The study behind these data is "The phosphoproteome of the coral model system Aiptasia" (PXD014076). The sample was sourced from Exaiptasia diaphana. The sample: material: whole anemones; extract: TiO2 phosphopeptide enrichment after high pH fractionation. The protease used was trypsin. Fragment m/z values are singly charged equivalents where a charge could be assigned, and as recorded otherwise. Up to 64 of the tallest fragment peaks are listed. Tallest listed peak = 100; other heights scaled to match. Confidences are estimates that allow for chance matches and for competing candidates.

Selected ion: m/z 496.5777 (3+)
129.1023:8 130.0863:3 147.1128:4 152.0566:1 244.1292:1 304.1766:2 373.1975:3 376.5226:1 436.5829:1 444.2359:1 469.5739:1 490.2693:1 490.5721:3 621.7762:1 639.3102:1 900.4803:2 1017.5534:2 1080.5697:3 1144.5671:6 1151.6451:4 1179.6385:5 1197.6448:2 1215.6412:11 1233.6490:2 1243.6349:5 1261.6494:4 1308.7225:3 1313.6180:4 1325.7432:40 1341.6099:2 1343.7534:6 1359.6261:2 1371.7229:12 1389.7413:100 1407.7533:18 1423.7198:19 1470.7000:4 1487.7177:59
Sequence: RFS[Phospho]ANSVRPM[Oxidation]VK (fairly confident)
Modifications: phosphorylation on S3 and oxidation on M10
Chemical formula: C60H103N20O20PS
Theoretical neutral mass: 1486.7116 Da
Matched intensity: 31%
Bond coverage: 5 of 11
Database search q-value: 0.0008
Source protein: calcium/calmodulin-dependent protein kinase (A0A913XE70)
Position in protein: 312-323
Organism: Exaiptasia diaphana
Fragment ions:
129.1023 8 y1-H2O
130.0863 3 y1-NH3
147.1128 4 y1
152.0566 1 ?
244.1292 1 ?
304.1766 2 b2
373.1975 3 b3-H3PO4
376.5226 1 ?
436.5829 1 ?
444.2359 1 b4-H3PO4
469.5739 1 ?
490.2693 1 y4
490.5721 3 precursor-H2O^3
621.7762 1 b10^2
639.3102 1 ?
900.4803 2 b8-H3PO4
1017.5534 2 y9
1080.5697 3 ?
1144.5671 6 b10-H3PO4
1151.6451 4 ?
1179.6385 5 ?
1197.6448 2 ?
1215.6412 11 ?
1233.6490 2 y11-H3PO4
1243.6349 5 b11-H3PO4
1261.6494 4 ?
1308.7225 3 ?
1313.6180 4 y11-H2O
1325.7432 40 ?
1341.6099 2 b11
1343.7534 6 ?
1359.6261 2 ?
1371.7229 12 ?
1389.7413 100 ?
1407.7533 18 ?
1423.7198 19 ?
1470.7000 4 ?
1487.7177 59 precursor